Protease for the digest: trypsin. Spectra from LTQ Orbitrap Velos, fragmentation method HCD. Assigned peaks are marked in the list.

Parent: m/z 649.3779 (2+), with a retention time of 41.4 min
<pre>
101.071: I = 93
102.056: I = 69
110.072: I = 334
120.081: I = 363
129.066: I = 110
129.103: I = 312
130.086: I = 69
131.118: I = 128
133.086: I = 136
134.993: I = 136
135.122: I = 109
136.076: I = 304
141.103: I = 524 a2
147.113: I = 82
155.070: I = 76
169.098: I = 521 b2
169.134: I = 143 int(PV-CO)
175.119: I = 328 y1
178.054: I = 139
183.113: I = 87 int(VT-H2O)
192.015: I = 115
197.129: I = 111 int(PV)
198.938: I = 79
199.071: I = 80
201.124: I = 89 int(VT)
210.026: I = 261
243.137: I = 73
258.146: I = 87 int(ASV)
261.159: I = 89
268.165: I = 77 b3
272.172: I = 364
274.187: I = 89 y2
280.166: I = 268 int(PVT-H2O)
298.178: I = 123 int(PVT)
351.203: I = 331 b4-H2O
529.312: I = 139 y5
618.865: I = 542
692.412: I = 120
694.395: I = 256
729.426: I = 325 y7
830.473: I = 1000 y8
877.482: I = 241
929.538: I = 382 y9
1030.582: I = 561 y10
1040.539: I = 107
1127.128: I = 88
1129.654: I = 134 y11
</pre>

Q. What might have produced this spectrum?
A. APVTVTSLPASVR
Estimated confidence: near certain